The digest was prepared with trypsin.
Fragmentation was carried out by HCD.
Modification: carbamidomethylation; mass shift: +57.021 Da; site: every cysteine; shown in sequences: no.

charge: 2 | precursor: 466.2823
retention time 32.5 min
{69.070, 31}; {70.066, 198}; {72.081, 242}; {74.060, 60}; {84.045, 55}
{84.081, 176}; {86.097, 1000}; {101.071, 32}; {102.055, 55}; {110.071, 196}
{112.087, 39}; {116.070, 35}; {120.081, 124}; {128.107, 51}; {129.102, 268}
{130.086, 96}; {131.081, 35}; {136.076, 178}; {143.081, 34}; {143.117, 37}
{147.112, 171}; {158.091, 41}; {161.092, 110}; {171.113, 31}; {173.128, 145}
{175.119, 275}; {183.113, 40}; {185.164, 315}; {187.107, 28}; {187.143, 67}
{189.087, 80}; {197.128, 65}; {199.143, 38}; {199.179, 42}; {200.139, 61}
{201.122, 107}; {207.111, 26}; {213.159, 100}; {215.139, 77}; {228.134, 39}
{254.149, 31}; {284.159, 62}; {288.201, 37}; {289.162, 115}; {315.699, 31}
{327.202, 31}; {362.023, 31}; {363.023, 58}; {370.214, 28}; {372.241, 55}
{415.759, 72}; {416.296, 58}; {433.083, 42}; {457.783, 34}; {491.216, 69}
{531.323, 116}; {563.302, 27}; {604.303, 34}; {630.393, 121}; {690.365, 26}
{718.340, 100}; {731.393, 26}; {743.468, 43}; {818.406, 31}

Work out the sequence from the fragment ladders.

The precursor m/z of 466.2823 at charge 2+ translates to a neutral mass of 930.550 Da.

For the y series, read from the C-terminus and start from water plus a proton (19.018):
y1 175.119: +156.101 = R
y2 288.201: +113.082 = L/I
y3 416.296: +128.095 = K
y4 531.323: +115.027 = D
y5 630.393: +99.070 = V
y6 743.468: +113.075 = L/I
Difference between MH+ and the last y ion: 188.09 = a mass that would fit S + T

Sequence with mass gaps: (188.09 Da)LVDKLR. Any L could be I.

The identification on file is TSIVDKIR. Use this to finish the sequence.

- TS: calculated 188.080, observed 188.09
Its calculated mass is 930.550 Da, and the precursor gives 930.550.

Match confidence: 0.99
Assigned peaks:
y1	175.119
y2	288.201
y3	416.296
y4	531.323
y5	630.393
y5²⁺	315.699
y6	743.468
y6²⁺	372.241
y7²⁺	415.759
b2	189.087
y1-NH3	158.091
b3-H2O	284.159
a1	74.060
a2	161.092
int SI-CO	173.128
int SI-H2O	183.113
int IV-CO	185.164
int SI	201.122
int IV	213.159
imm(V)	72.081
imm(K-NH3)	84.081
imm(L/I)	86.097
imm(R-NH3)	112.087